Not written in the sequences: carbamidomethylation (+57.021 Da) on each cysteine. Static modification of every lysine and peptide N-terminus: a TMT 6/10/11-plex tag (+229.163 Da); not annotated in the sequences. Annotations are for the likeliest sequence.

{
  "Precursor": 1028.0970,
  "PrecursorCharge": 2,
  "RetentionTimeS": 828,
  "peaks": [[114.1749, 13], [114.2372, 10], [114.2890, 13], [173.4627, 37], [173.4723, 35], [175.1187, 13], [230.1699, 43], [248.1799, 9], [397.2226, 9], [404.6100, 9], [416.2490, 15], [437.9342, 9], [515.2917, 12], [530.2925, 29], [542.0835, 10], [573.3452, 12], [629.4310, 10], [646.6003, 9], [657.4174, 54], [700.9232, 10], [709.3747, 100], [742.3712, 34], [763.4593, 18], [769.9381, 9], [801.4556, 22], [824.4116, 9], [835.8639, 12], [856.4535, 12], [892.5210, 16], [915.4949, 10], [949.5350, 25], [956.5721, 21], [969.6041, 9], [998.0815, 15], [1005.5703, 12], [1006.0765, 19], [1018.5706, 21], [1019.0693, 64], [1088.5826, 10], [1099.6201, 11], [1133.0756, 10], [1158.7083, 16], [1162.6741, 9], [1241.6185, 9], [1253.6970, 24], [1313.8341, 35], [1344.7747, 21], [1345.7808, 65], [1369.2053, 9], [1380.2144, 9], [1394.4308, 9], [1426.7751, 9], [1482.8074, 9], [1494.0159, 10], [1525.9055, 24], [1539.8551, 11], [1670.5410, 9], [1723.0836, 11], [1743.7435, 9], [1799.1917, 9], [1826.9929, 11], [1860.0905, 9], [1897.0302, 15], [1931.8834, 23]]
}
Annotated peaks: 175.1187 = y1 +R | 629.4310 = y3 +KP | 956.5721 = y6 +PTE | 1313.8341 = y7 +K | 657.4174 = y7²⁺ | 1525.9055 = y9 +PD | 763.4593 = y9²⁺ | 416.2490 = b1 +W | 530.2925 = b2 +N | 742.3712 = b4 +PD | 1099.6201 = b5 +K | 1426.7751 = b8 +PTE | 892.5210 = b9²⁺ +K | 230.1699 = whole tag
Peptide call: WNPDKPTEKPR, probability 99%
Elemental formula: C85[13C]12H154N21[15N]3O24
Calculated monoisotopic mass: 2054.1881 Da
Error: -4.2 ppm
Share of listed intensity explained: 28%
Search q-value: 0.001
Protein: Succinate dehydrogenase [ubiquinone] iron-sulfur subunit, mitochondrial (CTHT_0054850, G0SBU7)
Neutral mass: 2054.179 Da

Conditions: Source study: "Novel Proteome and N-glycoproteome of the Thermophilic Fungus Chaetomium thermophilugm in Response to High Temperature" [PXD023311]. The biological material was derived from Thermochaetoides thermophila. Conditions of this sample: strain: CGMCC 3.17990; material: mycelium; medium: CCM medium; time: 3 days growth; temperature: 30, 50 and 55 °C mixed in one TMT set; fraction: 15. Proteins were cut into peptides with trypsin. Acquisition details: instrument Q Exactive Plus, fragmentation HCD.